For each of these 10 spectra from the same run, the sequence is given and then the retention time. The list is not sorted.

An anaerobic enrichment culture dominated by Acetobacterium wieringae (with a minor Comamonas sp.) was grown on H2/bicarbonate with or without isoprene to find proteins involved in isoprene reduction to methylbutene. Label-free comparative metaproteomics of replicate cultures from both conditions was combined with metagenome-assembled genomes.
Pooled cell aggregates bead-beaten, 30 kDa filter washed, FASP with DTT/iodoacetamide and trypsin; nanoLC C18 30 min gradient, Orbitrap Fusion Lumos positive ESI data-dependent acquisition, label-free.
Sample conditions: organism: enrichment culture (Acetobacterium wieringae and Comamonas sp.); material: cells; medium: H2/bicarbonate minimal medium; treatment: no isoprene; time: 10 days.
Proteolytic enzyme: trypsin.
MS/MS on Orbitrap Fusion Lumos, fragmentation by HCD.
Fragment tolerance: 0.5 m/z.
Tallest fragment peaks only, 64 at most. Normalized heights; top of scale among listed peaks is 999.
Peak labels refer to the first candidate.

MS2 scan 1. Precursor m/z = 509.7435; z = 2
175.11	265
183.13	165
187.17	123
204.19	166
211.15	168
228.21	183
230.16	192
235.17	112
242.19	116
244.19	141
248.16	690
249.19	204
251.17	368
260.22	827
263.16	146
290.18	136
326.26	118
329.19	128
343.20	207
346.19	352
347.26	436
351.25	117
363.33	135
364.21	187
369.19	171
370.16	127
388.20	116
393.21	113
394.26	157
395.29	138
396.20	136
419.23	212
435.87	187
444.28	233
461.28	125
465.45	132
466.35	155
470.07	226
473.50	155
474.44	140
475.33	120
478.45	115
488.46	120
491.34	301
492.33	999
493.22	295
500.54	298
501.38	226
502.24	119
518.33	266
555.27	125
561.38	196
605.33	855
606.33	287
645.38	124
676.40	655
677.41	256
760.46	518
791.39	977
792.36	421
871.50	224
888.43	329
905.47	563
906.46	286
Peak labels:
* 791.39 = y7
* 605.33 = y5
* 676.40 = y6
* 905.47 = y8
* 792.36 = y7 M+1
* 606.33 = y5 M+1
* 906.46 = y8 M+1
* 518.33 = y4
* 175.11 = y1
* 677.41 = y6 M+1
* 419.23 = y3
* 343.20 = b3
* 228.21 = b2
* 211.15 = b2-NH3
* 290.18 = y2
* 326.26 = b3-NH3
Top candidate: LNDASVEDR
Confidence in the match: 0.99
RT (min): 22.9

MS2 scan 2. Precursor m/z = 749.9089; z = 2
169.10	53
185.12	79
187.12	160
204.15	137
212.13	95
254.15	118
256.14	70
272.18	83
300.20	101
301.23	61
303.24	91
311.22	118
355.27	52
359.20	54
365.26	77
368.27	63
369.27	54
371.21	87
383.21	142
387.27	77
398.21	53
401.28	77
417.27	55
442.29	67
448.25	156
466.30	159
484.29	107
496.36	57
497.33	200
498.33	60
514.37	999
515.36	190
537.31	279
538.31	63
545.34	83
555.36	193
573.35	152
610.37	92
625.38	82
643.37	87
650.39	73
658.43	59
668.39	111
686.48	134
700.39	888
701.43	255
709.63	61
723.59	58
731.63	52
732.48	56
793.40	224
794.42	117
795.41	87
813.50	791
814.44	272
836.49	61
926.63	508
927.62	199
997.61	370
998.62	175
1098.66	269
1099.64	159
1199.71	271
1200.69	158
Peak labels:
* 514.37 = y5
* 700.39 = y7
* 813.50 = y8
* 926.63 = y9
* 997.61 = y10
* 814.44 = y8 M+1
* 1199.71 = y12
* 1098.66 = y11
* 701.43 = y7 M+1
* 497.33 = y5-NH3
* 927.62 = y9 M+1
* 555.36 = b6-H2O
* 515.36 = y5 M+1
* 998.62 = y10 M+1
* 187.12 = b2
* 1099.64 = y11 M+1
* 1200.69 = y12 M+1
* 573.35 = b6
* 383.21 = b4-H2O
* 204.15 = y2
* 686.48 = b7
* 668.39 = b7-H2O
* 484.29 = b5-H2O
* 300.20 = b3
* 303.24 = y3
* 643.37 = y6
* 272.18 = a3
* 545.34 = a6
* 625.38 = y6-H2O
* 401.28 = b4
* 498.33 = y5-NH3 M+1
* 658.43 = a7
* 496.36 = y5-H2O
* 417.27 = y4
* 169.10 = b2-H2O
Top candidate: EGITTAILGEPNVGK
Confidence in the match: 0.99
RT (min): 34.7

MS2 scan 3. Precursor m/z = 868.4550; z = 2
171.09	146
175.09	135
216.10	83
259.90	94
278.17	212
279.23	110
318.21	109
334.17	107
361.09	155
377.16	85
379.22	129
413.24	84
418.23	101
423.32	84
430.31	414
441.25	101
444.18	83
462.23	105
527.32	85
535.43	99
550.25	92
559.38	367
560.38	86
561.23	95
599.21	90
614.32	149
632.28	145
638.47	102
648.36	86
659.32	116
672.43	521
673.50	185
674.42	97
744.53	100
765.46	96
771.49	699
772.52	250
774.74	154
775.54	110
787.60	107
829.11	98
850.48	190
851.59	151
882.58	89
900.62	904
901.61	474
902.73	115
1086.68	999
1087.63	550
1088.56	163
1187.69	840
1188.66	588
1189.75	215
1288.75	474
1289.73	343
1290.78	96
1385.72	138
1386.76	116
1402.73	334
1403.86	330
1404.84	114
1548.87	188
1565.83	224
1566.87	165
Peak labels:
* 1086.68 = y9
* 900.62 = y8
* 1187.69 = y10
* 771.49 = y7
* 1188.66 = y10 M+1
* 1087.63 = y9 M+1
* 672.43 = y6
* 1288.75 = y11
* 901.61 = y8 M+1
* 430.31 = y4
* 559.38 = y5
* 1289.73 = y11 M+1
* 1402.73 = y12
* 1403.86 = y12 M+1
* 772.52 = y7 M+1
* 1565.83 = y13
* 673.50 = y6 M+1
* 1566.87 = y13 M+1
* 171.09 = b2
* 632.28 = b6-H2O
* 1385.72 = y12-NH3
* 175.09 = y1
* 1386.76 = y12-NH3 M+1
* 334.17 = b3
* 882.58 = y8-H2O
* 560.38 = y5 M+1
* 413.24 = y4-NH3
Top candidate: AVYNTTWEVLEGVVR
Confidence in the match: 0.99
RT (min): 41.0

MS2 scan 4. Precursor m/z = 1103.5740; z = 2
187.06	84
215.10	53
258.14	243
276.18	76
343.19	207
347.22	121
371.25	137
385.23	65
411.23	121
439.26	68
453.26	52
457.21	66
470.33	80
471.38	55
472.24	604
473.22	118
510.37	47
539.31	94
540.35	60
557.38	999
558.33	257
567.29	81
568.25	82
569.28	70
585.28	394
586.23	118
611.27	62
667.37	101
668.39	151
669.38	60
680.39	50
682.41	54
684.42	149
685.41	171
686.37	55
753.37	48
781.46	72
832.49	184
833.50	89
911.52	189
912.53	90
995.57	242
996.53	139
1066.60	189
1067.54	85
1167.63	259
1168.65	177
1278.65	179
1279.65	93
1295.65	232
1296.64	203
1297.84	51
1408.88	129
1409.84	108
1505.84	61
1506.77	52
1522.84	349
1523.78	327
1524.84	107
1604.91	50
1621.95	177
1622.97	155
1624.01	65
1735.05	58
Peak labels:
* 557.38 = y5
* 472.24 = b4
* 585.28 = b5
* 1522.84 = y13
* 1523.78 = y13 M+1
* 1167.63 = y10
* 558.33 = y5 M+1
* 258.14 = y2-H2O
* 995.57 = y8
* 1295.65 = y11
* 343.19 = b3
* 1296.64 = y11 M+1
* 1066.60 = y9
* 911.52 = b8
* 832.49 = y7
* 1278.65 = y11-NH3
* 1621.95 = y14
* 1168.65 = y10 M+1
* 685.41 = y6
* 1622.97 = y14 M+1
* 668.39 = y6-NH3
* 684.42 = b6
* 996.53 = y8 M+1
* 1408.88 = y12
* 347.22 = y3
* 586.23 = b5 M+1
* 473.22 = b4 M+1
* 1409.84 = y12 M+1
* 667.37 = b6-NH3 or y6-H2O
* 539.31 = y5-H2O
* 1279.65 = y11-NH3 M+1
* 912.53 = b8 M+1
* 833.50 = y7 M+1
* 1067.54 = y9 M+1
* 187.06 = a2
* 568.25 = b5-NH3
* 567.29 = b5-H2O
* 276.18 = y2
* 781.46 = b7-NH3
* 1505.84 = y13-NH3
* 669.38 = y6-NH3 M+1
* 1735.05 = y15
* 686.37 = y6 M+1
* 215.10 = b2
* 1506.77 = y13-NH3 M+1
* 1604.91 = y14-NH3
Top candidate: DVQELVNLQTAYFQPLAEK
Confidence in the match: 0.99
RT (min): 41.5

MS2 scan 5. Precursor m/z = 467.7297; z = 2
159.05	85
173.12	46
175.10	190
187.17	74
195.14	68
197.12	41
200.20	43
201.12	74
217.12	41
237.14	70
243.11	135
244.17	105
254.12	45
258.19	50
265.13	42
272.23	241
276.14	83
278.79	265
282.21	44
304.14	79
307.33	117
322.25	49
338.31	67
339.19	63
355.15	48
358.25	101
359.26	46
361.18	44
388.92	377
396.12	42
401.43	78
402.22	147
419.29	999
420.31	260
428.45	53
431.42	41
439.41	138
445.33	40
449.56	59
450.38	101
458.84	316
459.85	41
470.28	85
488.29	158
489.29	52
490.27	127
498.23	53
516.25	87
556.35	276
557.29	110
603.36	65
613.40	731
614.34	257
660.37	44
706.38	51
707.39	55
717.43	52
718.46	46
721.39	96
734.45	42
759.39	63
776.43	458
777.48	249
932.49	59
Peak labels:
* 419.29 = y3
* 613.40 = y5
* 776.43 = y6
* 388.92 = y6++
* 458.84 = precursor-H2O++
* 556.35 = y4
* 278.79 = y4++
* 420.31 = y3 M+1
* 614.34 = y5 M+1
* 777.48 = y6 M+1
* 175.10 = y1
* 488.29 = a5
* 402.22 = y3-NH3
* 439.41 = y7++
* 307.33 = y5++ or b6++
* 557.29 = y4 M+1
* 516.25 = b5
* 159.05 = b2
* 759.39 = y6-NH3
* 498.23 = b5-H2O
* 361.18 = b4-H2O
Top candidate: GTYGHPFR
Confidence in the match: 0.99
RT (min): 23.9

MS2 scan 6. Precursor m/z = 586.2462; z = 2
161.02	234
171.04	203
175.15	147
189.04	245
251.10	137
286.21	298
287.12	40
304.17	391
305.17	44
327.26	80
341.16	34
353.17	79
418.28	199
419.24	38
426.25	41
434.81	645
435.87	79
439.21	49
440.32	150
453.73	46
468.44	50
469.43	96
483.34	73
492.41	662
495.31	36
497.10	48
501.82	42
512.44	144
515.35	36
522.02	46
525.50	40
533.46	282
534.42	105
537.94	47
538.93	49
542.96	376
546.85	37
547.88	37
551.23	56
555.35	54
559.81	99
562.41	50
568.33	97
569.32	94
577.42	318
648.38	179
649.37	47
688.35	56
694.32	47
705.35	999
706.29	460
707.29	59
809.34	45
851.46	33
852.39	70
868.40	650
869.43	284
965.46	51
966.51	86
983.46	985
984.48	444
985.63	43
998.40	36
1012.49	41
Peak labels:
* 705.35 = y6
* 983.46 = y8
* 492.41 = y8++
* 868.40 = y7
* 434.81 = y7++
* 706.29 = y6 M+1
* 984.48 = y8 M+1
* 304.17 = b3
* 542.96 = y9++
* 577.42 = precursor-H2O++
* 286.21 = b3-H2O
* 869.43 = y7 M+1
* 189.04 = b2
* 161.02 = a2
* 171.04 = b2-H2O
* 418.28 = y3
* 648.38 = y5
* 175.15 = y1
* 966.51 = y8-NH3
* 353.17 = y6++
* 688.35 = y6-NH3
* 965.46 = y8-H2O
* 439.21 = a4
* 649.37 = y5 M+1
* 419.24 = y3 M+1
* 515.35 = y4-H2O
* 851.46 = y7-NH3
Top candidate: STDYGDDKDR
Confidence in the match: 0.99
RT (min): 19.4

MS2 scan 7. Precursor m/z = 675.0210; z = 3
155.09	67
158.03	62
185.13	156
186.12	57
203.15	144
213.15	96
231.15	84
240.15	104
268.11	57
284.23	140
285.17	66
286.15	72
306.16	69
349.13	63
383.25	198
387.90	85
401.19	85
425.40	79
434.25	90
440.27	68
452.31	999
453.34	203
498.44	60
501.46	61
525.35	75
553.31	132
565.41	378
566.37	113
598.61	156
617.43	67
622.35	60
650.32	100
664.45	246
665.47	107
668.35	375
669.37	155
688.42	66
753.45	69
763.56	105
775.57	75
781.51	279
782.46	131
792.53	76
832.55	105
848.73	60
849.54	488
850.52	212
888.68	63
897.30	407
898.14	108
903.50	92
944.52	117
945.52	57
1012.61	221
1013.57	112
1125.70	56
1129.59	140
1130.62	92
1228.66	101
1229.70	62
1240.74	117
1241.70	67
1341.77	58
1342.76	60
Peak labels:
* 452.31 = y4
* 849.54 = y8
* 897.30 = y17++
* 565.41 = y5
* 664.45 = y6
* 1012.61 = y9
* 850.52 = y8 M+1
* 453.34 = y4 M+1
* 598.61 = y17+++
* 203.15 = a2
* 284.23 = y2
* 1240.74 = y11
* 566.37 = y5 M+1
* 1013.57 = y9 M+1
* 665.47 = y6 M+1
* 763.56 = y14++
* 832.55 = y8-NH3
* 213.15 = b2-H2O
* 434.25 = y4-H2O
* 231.15 = b2
* 425.40 = y8++
* 792.53 = y7
* 775.57 = y7-NH3
* 1241.70 = y11 M+1
* 848.73 = y16++
* 1342.76 = b13-NH3
* 1341.77 = b13-H2O
* 1125.70 = y10
Top candidate: ETPGIDGIDLYGQVIPAHK
Confidence in the match: 0.99
RT (min): 36.3

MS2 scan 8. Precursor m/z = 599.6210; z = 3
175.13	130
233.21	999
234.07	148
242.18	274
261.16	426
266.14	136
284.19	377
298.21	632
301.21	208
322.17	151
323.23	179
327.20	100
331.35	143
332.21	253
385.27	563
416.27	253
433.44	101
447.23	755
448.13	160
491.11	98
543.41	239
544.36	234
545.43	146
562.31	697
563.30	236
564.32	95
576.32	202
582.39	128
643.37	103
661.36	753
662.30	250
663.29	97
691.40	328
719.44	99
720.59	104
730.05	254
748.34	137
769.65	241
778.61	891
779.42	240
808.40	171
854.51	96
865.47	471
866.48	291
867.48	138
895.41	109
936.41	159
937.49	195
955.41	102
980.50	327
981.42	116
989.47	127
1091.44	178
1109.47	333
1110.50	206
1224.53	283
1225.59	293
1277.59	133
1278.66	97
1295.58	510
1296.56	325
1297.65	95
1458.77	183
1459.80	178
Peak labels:
* 778.61 = y13++
* 447.23 = y3
* 661.36 = y5
* 562.31 = y4
* 1295.58 = y11
* 865.47 = y7
* 284.19 = y2
* 1109.47 = y9
* 980.50 = y8
* 1296.56 = y11 M+1
* 866.48 = y7 M+1
* 1224.53 = y10
* 242.18 = b2
* 730.05 = y12++
* 662.30 = y5 M+1
* 563.30 = y4 M+1
* 1110.50 = y9 M+1
* 1458.77 = y12
* 1459.80 = y12 M+1
* 808.40 = y6
* 448.13 = y3 M+1
* 331.35 = y5++
* 748.34 = b13-H2O++
* 266.14 = y2-H2O
* 1277.59 = y11-H2O
* 989.47 = b9
* 981.42 = y8 M+1
* 643.37 = y5-H2O
* 433.44 = y7++
* 491.11 = y8++
* 1278.66 = y11-H2O M+1
Top candidate: LKPYADEDGFVDYHK
Confidence in the match: 0.99
RT (min): 28.5

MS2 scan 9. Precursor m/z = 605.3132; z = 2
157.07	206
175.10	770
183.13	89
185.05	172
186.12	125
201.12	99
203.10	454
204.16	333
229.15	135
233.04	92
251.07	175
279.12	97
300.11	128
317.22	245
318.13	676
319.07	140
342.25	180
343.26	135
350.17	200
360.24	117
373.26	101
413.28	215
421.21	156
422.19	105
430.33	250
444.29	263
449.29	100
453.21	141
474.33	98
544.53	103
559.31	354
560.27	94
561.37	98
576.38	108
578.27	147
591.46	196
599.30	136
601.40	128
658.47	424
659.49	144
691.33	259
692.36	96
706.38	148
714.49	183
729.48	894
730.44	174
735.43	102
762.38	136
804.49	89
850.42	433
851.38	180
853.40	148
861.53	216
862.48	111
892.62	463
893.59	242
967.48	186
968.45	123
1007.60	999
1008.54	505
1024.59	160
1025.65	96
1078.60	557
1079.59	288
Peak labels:
* 1007.60 = y9
* 729.48 = y7
* 175.10 = a2
* 318.13 = b3
* 1078.60 = y10
* 1008.54 = y9 M+1
* 892.62 = y8
* 203.10 = b2
* 658.47 = y6
* 559.31 = y5
* 204.16 = y2
* 1079.59 = y10 M+1
* 430.33 = y4
* 317.22 = y3
* 893.59 = y8 M+1
* 413.28 = y4-NH3
* 730.44 = y7 M+1
* 185.05 = b2-H2O
* 659.49 = y6 M+1
* 453.21 = a4
* 762.38 = b7-H2O
* 300.11 = b3-H2O
* 560.27 = y5 M+1
Top candidate: MADYAVELIGK
Confidence in the match: 0.99
RT (min): 35.3

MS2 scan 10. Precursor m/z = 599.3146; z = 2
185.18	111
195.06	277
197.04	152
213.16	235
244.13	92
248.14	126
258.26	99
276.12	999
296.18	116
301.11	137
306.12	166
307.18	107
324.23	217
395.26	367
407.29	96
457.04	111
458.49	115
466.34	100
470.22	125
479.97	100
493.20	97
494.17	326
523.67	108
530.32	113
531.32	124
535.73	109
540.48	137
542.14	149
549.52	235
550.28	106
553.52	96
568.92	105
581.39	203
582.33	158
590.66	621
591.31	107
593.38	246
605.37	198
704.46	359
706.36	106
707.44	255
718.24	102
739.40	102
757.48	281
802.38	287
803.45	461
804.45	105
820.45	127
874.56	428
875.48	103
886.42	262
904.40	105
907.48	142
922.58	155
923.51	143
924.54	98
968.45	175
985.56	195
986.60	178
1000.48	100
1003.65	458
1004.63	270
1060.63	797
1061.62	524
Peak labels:
* 276.12 = y2
* 1060.63 = y10
* 590.66 = precursor-H2O++
* 1061.62 = y10 M+1
* 803.45 = y7
* 1003.65 = y9
* 874.56 = y8
* 395.26 = b4
* 704.46 = y6
* 494.17 = b5
* 195.06 = b2
* 1004.63 = y9 M+1
* 593.38 = b6
* 324.23 = b3
* 605.37 = y5
* 985.56 = y9-H2O
* 306.12 = b3-H2O
* 922.58 = b9
* 296.18 = a3
* 706.36 = b7
* 804.45 = y7 M+1
* 875.48 = y8 M+1
* 466.34 = a5
* 258.26 = y2-H2O
Top candidate: HGEAVVLTDTR
Confidence in the match: 0.99
RT (min): 25.8